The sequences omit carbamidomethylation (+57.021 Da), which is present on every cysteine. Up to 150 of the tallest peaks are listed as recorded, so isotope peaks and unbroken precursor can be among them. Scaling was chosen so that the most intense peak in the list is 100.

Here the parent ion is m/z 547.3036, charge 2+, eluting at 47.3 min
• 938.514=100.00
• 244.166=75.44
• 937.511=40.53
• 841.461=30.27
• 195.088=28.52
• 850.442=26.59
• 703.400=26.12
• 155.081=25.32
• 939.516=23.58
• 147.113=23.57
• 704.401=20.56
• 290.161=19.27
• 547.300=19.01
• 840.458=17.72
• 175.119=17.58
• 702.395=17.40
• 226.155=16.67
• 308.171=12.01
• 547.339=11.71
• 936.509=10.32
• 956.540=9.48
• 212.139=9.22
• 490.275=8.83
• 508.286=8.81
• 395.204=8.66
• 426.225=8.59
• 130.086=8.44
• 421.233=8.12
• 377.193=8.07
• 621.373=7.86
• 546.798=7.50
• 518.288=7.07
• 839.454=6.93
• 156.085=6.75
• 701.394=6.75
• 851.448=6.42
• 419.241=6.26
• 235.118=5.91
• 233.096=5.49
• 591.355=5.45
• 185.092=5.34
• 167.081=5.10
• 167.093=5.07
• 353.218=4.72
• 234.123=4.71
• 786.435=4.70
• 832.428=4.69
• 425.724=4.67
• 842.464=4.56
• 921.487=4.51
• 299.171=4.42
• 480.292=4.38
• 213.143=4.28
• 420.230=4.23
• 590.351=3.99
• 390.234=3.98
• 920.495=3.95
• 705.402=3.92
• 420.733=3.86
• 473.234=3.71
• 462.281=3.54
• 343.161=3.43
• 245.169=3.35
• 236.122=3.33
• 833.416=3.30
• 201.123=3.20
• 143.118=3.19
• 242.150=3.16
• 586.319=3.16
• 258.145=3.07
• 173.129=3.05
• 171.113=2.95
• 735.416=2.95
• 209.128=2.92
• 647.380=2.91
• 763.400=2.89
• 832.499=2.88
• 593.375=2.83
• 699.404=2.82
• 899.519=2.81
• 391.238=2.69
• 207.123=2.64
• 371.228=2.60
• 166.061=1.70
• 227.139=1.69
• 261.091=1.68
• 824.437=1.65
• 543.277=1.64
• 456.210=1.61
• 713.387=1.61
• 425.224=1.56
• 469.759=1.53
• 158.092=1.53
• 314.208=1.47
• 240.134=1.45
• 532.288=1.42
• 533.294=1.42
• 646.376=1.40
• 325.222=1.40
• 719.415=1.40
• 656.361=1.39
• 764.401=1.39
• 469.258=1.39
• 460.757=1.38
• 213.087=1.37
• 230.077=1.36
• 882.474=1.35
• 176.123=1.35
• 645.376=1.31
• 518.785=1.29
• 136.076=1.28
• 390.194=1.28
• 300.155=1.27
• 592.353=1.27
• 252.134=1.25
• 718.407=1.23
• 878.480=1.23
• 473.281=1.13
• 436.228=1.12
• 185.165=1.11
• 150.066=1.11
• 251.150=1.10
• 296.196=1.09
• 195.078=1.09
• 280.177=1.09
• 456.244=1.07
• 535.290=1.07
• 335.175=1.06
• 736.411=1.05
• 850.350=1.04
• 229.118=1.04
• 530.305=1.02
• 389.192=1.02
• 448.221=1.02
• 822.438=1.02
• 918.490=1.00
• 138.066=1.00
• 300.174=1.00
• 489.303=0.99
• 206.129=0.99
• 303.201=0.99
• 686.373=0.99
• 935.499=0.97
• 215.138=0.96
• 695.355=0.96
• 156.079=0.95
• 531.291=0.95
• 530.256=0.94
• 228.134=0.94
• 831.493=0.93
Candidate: HGLSILNDPK - 99%
Mods: none
Molecular formula: C48H80N14O15
Calculated monoisotopic mass: 1092.5928 Da
Error: -0.1 ppm
Matched intensity: 39%
Species: Cajanus cajan
Observed mass: 1092.593 Da
Order not fixed by the main ion series: none
Assigned peaks: 130.086 is y1-NH3, 143.118 is GL-CO internal, 147.113 is y1, 167.093 is a2, 171.113 is GL internal, 173.129 is LS-CO internal, 185.092 is DP-CO internal, 195.088 is b2, 201.123 is LS internal, 213.087 is DP internal, 226.155 is y2-H2O, 227.139 is y2-NH3, 228.134 is LN internal, 230.077 is ND internal, 240.134 is GLS-H2O internal, 244.166 is y2, 245.169 is y2 iso1, 258.145 is GLS internal, 280.177 is a3, 290.161 is b3-H2O, 296.196 is LSI-H2O internal, 308.171 is b3, 314.208 is LSI internal, 343.161 is LND internal, 371.228 is GLSI internal, 377.193 is b4-H2O, 395.204 is b4, 425.724 is b8(2+), 456.210 is y4-NH3, 456.244 is ILND internal, 473.234 is y4, 480.292 is a5, 490.275 is b5-H2O, 508.286 is b5, 547.300 is prec(2+), 586.319 is y5, 593.375 is a6, 621.373 is b6, 699.404 is y6, 735.416 is b7, 786.435 is y7, 832.428 is b8-H2O, 833.416 is b8-NH3, 850.442 is b8, 851.448 is b8 iso1, 899.519 is y8, 956.540 is y9

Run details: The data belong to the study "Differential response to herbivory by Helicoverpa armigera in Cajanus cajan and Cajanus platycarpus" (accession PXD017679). organism=Cajanus cajan. Recorded for this sample: material: leaf. Cleavage enzyme: trypsin. Spectra were acquired on Q Exactive HF.